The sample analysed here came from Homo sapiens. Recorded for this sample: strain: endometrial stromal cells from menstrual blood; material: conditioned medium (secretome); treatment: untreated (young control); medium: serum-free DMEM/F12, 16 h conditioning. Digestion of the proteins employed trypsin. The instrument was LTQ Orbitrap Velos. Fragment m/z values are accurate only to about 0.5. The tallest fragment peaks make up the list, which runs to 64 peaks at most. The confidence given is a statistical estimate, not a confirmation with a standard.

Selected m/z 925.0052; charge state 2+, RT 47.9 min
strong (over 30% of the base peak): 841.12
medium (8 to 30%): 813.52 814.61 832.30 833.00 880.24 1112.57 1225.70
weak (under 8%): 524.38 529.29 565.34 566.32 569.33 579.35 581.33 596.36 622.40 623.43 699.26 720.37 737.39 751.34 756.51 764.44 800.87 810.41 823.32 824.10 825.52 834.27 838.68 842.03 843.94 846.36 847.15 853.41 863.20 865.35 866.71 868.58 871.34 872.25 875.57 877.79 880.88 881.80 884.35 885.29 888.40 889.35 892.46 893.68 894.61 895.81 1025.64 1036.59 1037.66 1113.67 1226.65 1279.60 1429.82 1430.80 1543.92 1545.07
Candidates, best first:
1) APHNGFLSLVGGGLGPVTR, 0.99
Modified residues: none | Chemical formula: C83H133N25O23 | Theoretical neutral mass: 1848.0006 Da | Error: -2.6 ppm | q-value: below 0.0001 | From protein: Chondroitin sulfate proteoglycan 4 (CSPG4, Q6UVK1) | Taxon: Homo sapiens | Order not fixed by the main ion series: A1-P2, G5-F6, L9-V10, G12-L14, G15-R19
Fragment matches: 529.29 is y5, 596.36 is a6, 720.37 is b7-17, 737.39 is b7, 756.51 is y8, 813.52 is y9, 814.61 is y9+i, 841.12 is y17^2, 1025.64 is y11, 1036.59 is b10, 1037.66 is b10+i, 1112.57 is y12, 1113.67 is y12+i, 1225.70 is y13, 1226.65 is y13+i, 1429.82 is y15, 1430.80 is y15+i, 1543.92 is y16, 1545.07 is y16+i